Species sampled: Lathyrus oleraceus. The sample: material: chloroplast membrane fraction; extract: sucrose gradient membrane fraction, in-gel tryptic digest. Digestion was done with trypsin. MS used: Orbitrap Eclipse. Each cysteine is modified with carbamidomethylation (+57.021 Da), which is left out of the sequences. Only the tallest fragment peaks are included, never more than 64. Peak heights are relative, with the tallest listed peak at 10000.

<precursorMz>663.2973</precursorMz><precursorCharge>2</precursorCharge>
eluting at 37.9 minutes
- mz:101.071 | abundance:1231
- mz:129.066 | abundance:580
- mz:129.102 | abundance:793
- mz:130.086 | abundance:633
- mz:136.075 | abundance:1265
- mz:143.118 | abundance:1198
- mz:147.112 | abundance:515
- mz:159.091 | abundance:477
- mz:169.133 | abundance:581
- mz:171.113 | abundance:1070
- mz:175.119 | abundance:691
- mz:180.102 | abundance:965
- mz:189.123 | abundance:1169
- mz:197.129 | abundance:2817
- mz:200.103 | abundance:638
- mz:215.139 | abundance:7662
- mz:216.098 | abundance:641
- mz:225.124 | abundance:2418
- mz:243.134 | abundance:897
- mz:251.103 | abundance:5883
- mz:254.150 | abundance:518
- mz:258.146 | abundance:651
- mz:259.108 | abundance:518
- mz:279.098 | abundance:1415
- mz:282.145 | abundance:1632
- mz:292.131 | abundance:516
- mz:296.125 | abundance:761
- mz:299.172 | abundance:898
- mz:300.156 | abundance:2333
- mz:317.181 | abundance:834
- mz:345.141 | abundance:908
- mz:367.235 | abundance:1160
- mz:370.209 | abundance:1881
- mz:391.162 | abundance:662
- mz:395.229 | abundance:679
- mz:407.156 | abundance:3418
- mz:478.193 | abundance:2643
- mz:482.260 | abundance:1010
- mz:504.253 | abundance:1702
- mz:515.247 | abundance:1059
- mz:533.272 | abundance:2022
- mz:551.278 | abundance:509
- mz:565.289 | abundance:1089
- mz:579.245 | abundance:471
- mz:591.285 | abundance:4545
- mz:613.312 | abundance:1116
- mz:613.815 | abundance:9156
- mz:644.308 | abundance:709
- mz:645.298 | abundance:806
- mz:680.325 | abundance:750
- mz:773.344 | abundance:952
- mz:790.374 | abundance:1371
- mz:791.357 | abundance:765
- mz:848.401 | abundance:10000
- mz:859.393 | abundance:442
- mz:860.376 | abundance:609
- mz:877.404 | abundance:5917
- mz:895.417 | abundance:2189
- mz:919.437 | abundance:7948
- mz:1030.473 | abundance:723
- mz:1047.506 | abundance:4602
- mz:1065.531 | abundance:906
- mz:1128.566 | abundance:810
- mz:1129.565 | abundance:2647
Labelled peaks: y1 +R 175.119, y5 504.253, y6 +S 591.285, y8 +WA 848.401, y9 +A 919.437, y10 +Q 1047.506, b2 +DY 279.098, b3 +Q 407.156, b4 +A 478.193, y7-H2O 644.308, y7-NH3 645.298, y10-NH3 1030.473, y10-H2O(2+) 515.247, a2 251.103, internal QA 200.103, internal ASG 216.098, internal YQ 292.131, imm(Q) 101.071, imm(Y) 136.075, imm(W) 159.091
Ranked matches:
#1 DYQAWASGNASR | confident, 99%
Modified residues: none; Chemical formula: C56H80N18O20; Calculated monoisotopic mass: 1324.5796 Da; Intensity explained: 43%; Taxon: Pisum sativum